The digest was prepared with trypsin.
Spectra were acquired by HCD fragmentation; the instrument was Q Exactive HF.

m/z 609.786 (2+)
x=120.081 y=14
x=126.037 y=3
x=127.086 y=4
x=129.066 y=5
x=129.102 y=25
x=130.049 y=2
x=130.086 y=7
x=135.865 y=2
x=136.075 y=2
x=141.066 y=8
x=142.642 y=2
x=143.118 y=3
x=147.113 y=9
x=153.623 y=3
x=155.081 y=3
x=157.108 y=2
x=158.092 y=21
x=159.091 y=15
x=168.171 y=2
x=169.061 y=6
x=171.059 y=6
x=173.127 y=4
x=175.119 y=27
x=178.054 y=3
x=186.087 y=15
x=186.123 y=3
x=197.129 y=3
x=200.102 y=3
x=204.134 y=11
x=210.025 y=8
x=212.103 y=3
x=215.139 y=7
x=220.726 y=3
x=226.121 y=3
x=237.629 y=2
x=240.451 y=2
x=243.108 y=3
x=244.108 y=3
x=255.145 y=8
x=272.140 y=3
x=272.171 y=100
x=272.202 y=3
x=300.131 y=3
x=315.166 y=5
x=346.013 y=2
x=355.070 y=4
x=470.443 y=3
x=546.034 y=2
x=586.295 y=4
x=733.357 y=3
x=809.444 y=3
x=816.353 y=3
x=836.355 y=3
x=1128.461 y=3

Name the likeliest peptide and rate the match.
#1 NAGGWFGAADPR [99%]

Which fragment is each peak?
120.081 is imm. F; 129.066 is internal AG; 157.108 is y1-H2O; 158.092 is a2; 159.091 is imm. W; 169.061 is b2-NH3; 175.119 is y1; 186.087 is b2; 200.102 is internal GAA; 243.108 is b3; 244.108 is internal GW; 255.145 is y2-NH3; 272.171 is y2; 300.131 is b4; 586.295 is y6; 733.357 is y7

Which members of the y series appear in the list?
y1, y2, y6 and y7.